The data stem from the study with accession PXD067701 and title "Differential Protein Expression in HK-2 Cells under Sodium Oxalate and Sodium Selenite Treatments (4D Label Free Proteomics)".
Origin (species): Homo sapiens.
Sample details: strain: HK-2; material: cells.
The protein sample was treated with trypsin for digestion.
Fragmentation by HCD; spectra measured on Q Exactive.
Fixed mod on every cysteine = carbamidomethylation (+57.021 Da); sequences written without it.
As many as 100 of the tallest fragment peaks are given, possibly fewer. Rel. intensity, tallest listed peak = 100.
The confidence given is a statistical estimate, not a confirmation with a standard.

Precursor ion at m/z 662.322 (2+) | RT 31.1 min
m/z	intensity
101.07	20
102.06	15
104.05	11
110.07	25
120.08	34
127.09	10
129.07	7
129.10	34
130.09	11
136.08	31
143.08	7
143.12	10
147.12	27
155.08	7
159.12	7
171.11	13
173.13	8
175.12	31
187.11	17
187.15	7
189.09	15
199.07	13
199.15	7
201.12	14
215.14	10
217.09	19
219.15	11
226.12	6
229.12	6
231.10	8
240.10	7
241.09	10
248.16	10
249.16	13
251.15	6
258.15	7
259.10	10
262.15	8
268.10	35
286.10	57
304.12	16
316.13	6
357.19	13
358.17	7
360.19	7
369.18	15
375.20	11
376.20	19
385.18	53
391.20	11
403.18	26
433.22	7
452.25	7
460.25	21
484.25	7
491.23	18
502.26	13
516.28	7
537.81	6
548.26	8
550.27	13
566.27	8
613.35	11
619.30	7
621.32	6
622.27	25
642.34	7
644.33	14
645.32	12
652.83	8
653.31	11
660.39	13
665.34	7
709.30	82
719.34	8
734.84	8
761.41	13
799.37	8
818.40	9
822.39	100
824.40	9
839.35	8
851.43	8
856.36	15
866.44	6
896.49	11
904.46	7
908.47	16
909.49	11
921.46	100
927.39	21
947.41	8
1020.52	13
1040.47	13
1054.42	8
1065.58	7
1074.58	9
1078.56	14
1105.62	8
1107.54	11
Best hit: DTSVVLSMDNSR
Probability correct: 0.99
Other possibilities: none in contention
Monoisotopic mass: 1322.6136 Da
Backbone bonds with an ion: 10 of 11
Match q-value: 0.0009
Assignments: {"y8": 921.46, "y7": 822.39, "y6": 709.30, "b3-18": 286.10, "b4-18": 385.18, "y1": 175.12, "b4": 403.18, "y5": 622.27, "b2": 217.09, "y3": 376.20, "y4": 491.23, "b3": 304.12, "a2": 189.09, "y9": 1020.52, "b2-18": 199.07, "b5": 502.26, "Imm-M": 104.05, "y10": 1107.54, "prec-18^2+": 653.31, "y2": 262.15, "b5-18": 484.25}